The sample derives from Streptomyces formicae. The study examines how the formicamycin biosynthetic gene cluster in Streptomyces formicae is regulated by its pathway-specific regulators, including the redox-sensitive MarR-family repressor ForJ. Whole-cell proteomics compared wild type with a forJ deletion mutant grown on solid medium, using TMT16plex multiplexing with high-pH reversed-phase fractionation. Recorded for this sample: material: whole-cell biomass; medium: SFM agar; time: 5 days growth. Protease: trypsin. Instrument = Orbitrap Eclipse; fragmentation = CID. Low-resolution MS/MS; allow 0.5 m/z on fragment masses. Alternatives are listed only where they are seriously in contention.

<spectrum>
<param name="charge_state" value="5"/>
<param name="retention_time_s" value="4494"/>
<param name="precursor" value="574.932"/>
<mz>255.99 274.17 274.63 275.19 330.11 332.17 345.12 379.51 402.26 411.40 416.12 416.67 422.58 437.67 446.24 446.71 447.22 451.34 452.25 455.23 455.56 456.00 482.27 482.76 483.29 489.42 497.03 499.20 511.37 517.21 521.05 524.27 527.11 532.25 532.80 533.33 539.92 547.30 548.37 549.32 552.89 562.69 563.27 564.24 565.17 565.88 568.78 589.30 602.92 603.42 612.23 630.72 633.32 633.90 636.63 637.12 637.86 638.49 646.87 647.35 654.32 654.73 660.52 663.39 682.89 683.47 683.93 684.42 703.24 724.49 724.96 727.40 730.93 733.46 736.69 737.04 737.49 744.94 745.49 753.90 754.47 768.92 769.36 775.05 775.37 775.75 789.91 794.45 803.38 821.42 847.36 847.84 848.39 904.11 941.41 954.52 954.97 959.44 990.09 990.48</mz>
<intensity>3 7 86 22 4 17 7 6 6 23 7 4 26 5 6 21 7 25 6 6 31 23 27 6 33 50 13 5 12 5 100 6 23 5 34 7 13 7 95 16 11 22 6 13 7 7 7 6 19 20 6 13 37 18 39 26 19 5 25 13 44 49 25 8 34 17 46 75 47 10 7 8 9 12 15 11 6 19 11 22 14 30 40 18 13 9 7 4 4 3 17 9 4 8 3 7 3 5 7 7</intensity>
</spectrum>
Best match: [+304.2071]-NLGK[+304.2071]DEVTLDLTAAGTDPK[+304.2071], probability 99%
Mods: a TMTpro tag on the N-terminus, a TMTpro tag on K4 and a TMTpro tag on K19
Elemental formula: C107[13C]21H215N25[15N]6O41
Monoisotopic mass: 2869.6218 Da
Matched intensity: 24%
Cleavages seen: 14 of 18
Protein match: Peptidase S8/S53 domain-containing protein (KY5_5080, A0A291QEW0)
Location: 536-554
Taxon: Streptomyces formicae
Neutral mass: 2869.624 Da
Annotation: 411.40 -> y(5)++, 451.34 -> y(1)+, 452.25 -> y(1)+ M+1, 511.37 -> b(4)++, 532.25 -> b(2)+, 532.80 -> y(8)++, 548.37 -> y(2)+, 549.32 -> y(2)+ M+1, 633.32 -> b(6)++, 646.87 -> y(10)++, 663.39 -> y(3)+, 682.89 -> b(7)++, 703.24 -> y(11)++, 733.46 -> b(8)++, 753.90 -> y(12)++, 821.42 -> y(5)+, 847.36 -> b(10)++, 904.11 -> b(11)++, 954.52 -> b(12)++, 990.09 -> b(13)++